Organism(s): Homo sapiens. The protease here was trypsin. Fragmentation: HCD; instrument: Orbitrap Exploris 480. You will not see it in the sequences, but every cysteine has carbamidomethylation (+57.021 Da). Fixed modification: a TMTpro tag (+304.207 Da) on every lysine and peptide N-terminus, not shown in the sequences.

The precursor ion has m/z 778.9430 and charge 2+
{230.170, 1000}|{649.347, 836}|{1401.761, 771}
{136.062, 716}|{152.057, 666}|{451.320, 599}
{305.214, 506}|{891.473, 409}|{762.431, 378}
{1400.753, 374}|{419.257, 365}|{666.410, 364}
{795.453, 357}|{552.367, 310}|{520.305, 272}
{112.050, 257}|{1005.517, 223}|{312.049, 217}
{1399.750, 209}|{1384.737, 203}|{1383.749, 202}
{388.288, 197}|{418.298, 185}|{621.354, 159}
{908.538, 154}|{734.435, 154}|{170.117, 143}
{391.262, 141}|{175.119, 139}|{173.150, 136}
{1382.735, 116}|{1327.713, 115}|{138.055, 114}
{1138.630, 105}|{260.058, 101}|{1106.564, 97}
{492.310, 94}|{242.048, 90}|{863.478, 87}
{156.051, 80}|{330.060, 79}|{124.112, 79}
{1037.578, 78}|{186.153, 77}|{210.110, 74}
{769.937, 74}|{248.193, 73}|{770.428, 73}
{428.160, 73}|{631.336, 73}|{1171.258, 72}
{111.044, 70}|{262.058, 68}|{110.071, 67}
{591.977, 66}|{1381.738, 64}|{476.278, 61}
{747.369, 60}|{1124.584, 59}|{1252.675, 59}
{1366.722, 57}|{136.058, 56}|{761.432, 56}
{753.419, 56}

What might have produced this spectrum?
NTEIENTK
Conf.: very strong

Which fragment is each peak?
cleaved tag = 305.214, a(1) = 391.262, b(1) = 419.257, y(1) = 451.320, a(2) = 492.310, b(2) = 520.305, y(2) = 552.367, a(3) = 621.354, b(3)-18 = 631.336, b(3) = 649.347, y(3) = 666.410, a(4) = 734.435, b(4) = 762.431, precursor-18^2 = 769.937, precursor-17^2 = 770.428, y(4) = 795.453, a(5) = 863.478, b(5) = 891.473, y(5) = 908.538, b(6) = 1005.517, y(6) = 1037.578, b(7) = 1106.564, y(7) = 1138.630